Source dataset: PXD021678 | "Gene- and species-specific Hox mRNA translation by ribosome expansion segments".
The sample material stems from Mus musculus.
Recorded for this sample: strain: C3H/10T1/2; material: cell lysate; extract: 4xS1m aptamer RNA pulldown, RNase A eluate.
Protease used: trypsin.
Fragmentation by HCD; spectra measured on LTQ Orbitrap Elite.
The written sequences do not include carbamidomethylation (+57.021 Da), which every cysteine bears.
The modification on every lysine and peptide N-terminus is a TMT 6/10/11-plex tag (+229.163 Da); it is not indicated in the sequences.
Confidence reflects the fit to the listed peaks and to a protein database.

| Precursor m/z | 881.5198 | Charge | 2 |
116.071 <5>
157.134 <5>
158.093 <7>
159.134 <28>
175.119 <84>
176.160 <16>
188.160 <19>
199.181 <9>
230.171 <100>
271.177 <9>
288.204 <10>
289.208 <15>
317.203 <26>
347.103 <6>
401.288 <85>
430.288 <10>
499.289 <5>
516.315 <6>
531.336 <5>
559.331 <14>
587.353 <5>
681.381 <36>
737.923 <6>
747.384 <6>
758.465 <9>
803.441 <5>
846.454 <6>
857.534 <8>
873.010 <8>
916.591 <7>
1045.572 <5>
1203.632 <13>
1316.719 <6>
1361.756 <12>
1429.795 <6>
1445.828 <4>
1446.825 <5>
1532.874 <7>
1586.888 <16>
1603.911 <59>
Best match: SLEKVCADLIR
Estimated confidence: 99%
Mods: only the fixed ones; Molecular formula: C71[13C]8H138N18[15N]2O22S; Precursor error: +1.5 ppm; Bond coverage: 10 of 10; From protein: Small ribosomal subunit protein uS10 (Rps20, P60867)
Ions assigned: 230.17 (tag ion), 401.29 (y3+), 175.12 (y1+), 681.38 (b8++), 317.20 (b1+), 289.21 (a1+), 559.33 (b3+), 1361.76 (b8+), 288.20 (y2+), 430.29 (b2+), 271.18 (y2-NH3+), 873.01 (precursor-NH3++), 916.59 (b4+), 158.09 (y1-NH3+), 747.38 (y6+), 516.32 (y4+), 737.92 (b9++), 846.45 (y7+), 347.10 (internal CAD), 499.29 (y4-NH3+), 587.35 (y5+), 531.34 (a3+), 1446.83 (y10+ isotope), 1445.83 (y10+)